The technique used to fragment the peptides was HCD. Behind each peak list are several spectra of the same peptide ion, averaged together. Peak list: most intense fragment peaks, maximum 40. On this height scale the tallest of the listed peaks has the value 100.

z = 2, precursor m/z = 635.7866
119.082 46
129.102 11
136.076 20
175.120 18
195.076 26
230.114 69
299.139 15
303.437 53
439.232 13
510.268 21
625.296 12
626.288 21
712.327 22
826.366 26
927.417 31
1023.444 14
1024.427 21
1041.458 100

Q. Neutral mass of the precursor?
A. The expression (m/z − 1.00728) × 2 evaluates to 1269.559 Da.

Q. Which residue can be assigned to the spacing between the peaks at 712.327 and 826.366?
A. Gap of 114.039 observed, consistent with residue mass 114.043 for asparagine (N).

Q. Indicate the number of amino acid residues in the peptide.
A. Number of residues: 11.

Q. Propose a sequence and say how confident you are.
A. TQNTNSDAYTR (99%)

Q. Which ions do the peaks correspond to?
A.
1041.458  y9
230.114  b2
927.417  y8
826.366  y7
712.327  y6
510.268  y4
1024.427  y9-NH3
136.076  Y immonium
175.120  y1
1023.444  y9-H2O
439.232  y3
625.296  y5

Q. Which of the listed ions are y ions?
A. y1, y3, y4, y5, y6, y7, y8 and y9.

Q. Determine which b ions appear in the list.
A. b2.